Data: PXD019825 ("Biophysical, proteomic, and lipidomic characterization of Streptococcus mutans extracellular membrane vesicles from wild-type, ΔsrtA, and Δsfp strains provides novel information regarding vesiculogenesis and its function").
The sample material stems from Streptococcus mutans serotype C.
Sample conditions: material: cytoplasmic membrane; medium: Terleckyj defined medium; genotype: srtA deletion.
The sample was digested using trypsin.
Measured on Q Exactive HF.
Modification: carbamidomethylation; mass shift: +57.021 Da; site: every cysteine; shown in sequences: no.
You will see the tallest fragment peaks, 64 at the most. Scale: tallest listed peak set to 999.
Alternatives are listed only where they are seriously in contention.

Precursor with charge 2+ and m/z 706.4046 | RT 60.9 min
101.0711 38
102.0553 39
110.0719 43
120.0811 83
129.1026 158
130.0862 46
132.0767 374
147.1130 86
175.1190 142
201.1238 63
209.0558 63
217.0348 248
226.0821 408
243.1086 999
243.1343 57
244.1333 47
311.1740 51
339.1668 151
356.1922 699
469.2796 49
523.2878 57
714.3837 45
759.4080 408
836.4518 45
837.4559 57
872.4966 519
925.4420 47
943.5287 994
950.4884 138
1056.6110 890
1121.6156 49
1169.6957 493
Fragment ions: immonium Q at 101.07, y1 at 175.12, b2-NH3 at 226.08, b2 at 243.11, b3-NH3 at 339.17, b3 at 356.19, b4 at 469.28, b5-NH3 at 523.29, y6 at 759.41, y7 at 872.50, y8 at 943.53, y9 at 1056.61, y10 at 1169.70
Leading candidate: NQLLAINQQLTR (prob. 99%)
Modified residues: none; Mass error: +0.2 ppm; Matched intensity: 77%; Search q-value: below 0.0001; Protein: DNA recombination protein RmuC (rmuC, A0AAX1K0M4); Organism: Streptococcus mutans; Observed mass: 1410.795 Da; Order taken from the database: N1-Q2, N7-T11